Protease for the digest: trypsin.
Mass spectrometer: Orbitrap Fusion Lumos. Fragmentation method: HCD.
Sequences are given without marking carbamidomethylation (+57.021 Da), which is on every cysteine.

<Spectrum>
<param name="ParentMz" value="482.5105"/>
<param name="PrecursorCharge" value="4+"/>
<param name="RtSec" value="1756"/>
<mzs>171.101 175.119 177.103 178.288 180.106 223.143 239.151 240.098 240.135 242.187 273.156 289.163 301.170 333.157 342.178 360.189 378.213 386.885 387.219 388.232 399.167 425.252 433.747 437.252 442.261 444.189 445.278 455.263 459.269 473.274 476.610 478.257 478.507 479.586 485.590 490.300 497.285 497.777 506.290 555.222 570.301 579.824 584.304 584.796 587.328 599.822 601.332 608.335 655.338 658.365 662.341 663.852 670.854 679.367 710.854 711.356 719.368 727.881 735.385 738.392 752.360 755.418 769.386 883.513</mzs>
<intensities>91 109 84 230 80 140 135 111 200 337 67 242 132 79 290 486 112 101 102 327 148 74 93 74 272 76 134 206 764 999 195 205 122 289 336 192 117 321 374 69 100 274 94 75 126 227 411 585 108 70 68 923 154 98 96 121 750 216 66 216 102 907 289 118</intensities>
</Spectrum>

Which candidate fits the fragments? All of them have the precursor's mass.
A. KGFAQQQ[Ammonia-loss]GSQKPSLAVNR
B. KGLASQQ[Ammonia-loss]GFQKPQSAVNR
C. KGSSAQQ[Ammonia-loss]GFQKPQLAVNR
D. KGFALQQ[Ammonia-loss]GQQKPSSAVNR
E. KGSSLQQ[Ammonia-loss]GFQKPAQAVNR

Candidate E: KGSSLQQ[Ammonia-loss]GFQKPAQAVNR.

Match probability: 0.90
Marked peaks:
y1	175.12
internal-QQ[Ammonia-loss]	240.10
b3	273.16
y2	289.16
b6++	301.17
internal-GFQ	333.16
b4-H2O	342.18
b4	360.19
y7++	378.21
y10+++	386.89
y10+++ iso1	387.22
y3	388.23
internal-QKPA	425.25
y8-NH3++	433.75
y8++	442.26
internal-QQ[Ammonia-loss]GF	444.19
a5	445.28
b5-H2O	455.26
y4	459.27
b5	473.27
parent-NH3++++	478.26
parent-NH3++++ iso1	478.51
y13+++	485.59
y9-NH3++	497.78
y9++	506.29
y5-NH3	570.30
y10++	579.82
b6-NH3	584.30
y5	587.33
y11-NH3++	599.82
b6	601.33
y11++	608.34
y12-NH3++	655.34
y6	658.37
b13-NH3++	662.34
y12++	663.85
b13++	670.85
y13-NH3++	719.37
y13++	727.88
y7-NH3	738.39
b8-NH3	752.36
y7	755.42
b8	769.39
y8	883.51